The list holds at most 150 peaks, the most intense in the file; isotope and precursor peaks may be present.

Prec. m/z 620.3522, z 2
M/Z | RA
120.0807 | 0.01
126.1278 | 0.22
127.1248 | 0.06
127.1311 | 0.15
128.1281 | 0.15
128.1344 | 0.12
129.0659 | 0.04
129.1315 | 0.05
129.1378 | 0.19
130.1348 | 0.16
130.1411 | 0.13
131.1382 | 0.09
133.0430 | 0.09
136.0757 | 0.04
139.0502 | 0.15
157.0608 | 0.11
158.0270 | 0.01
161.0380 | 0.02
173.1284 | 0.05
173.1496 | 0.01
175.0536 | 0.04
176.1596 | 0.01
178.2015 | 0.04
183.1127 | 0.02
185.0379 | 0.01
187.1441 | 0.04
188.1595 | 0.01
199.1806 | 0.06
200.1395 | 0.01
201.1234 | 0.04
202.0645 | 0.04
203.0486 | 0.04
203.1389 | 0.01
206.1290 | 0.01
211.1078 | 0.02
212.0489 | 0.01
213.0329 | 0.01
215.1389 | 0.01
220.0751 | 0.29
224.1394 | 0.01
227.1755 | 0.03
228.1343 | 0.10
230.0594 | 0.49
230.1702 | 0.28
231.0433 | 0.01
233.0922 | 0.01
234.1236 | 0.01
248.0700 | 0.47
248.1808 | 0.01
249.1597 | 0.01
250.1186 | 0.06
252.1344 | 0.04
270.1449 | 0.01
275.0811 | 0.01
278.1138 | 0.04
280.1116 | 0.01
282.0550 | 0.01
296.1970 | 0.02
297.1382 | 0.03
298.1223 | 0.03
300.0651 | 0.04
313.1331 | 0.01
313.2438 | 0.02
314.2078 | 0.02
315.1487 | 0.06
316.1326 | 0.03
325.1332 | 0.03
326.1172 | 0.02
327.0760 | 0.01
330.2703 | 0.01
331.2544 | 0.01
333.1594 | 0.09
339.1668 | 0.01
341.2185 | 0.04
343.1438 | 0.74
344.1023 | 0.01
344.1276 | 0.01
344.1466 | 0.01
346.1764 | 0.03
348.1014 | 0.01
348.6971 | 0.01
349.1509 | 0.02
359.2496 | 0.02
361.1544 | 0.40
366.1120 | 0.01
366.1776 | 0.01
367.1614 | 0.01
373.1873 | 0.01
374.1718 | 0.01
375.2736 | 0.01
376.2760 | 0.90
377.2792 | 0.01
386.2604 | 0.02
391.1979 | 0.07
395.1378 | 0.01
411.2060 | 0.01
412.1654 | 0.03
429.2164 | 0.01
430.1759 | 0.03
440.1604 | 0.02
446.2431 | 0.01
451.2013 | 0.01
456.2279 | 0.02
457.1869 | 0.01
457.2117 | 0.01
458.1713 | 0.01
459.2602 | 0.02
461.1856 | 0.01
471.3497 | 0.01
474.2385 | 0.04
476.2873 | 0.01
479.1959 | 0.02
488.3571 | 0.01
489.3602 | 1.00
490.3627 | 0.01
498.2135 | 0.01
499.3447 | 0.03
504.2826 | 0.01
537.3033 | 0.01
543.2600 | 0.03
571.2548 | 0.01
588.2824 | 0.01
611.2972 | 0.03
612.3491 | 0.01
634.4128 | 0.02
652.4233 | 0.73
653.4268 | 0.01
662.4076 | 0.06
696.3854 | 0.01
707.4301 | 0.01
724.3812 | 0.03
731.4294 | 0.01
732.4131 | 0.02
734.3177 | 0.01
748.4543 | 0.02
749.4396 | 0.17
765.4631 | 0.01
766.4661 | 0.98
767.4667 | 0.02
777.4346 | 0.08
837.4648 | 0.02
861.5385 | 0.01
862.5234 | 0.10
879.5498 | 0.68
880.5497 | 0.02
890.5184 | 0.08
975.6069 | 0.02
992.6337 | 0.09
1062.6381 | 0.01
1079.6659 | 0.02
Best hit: C[Carbamidomethyl]SILNYLK[TMT6plex]
Conf.: confident
Modified residues: carbamidomethylation on C1 and a TMT 6/10/11-plex tag on K8 | Mass error: +0.2 ppm | Intensity explained: 83% | Cleavages seen: 7 of 7 | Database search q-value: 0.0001 | Residues the ladder does not order: none
Fragment annotation: 126.1278 (reporter ion), 127.1248 (reporter ion), 127.1311 (reporter ion), 128.1281 (reporter ion), 128.1344 (reporter ion), 129.1315 (reporter ion), 129.1378 (reporter ion), 130.1348 (reporter ion), 130.1411 (reporter ion), 131.1382 (reporter ion), 133.0430 (a1), 136.0757 (imm(Y)), 173.1284 (int(SI-CO)), 183.1127 (int(SI-H2O)), 199.1806 (int(IL-CO)), 200.1395 (int(LN-CO)), 201.1234 (int(SI)), 220.0751 (a2), 227.1755 (int(IL)), 228.1343 (int(LN)), 230.0594 (b2-H2O), 230.1702 (whole tag), 248.0700 (b2), 250.1186 (int(NY-CO)), 278.1138 (int(NY)), 296.1970 (int(SIL-H2O)), 314.2078 (int(SIL)), 333.1594 (a3), 341.2185 (int(ILN)), 343.1438 (b3-H2O), 344.1466 (b3-H2O M+1), 359.2496 (y1-NH3), 361.1544 (b3), 376.2760 (y1), 377.2792 (y1 M+1), 391.1979 (int(LNY)), 446.2431 (a4), 456.2279 (b4-H2O), 471.3497 (y2-H2O), 474.2385 (b4), 489.3602 (y2), 490.3627 (y2 M+1), 504.2826 (int(ILNY)), 571.2548 (b5-NH3), 588.2824 (b5), 634.4128 (y3-H2O), 652.4233 (y3), 653.4268 (y3 M+1), 734.3177 (b6-NH3), 748.4543 (y4-H2O), 749.4396 (y4-NH3), 766.4661 (y4), 767.4667 (y4 M+1), 862.5234 (y5-NH3), 879.5498 (y5), 880.5497 (y5 M+1), 975.6069 (y6-NH3), 992.6337 (y6), 1062.6381 (y7-NH3), 1079.6659 (y7)

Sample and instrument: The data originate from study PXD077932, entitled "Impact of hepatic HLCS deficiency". Origin (species): Mus musculus. The sample was digested using trypsin. Mass spectrometer: Orbitrap Fusion Lumos. Fragmentation method: HCD.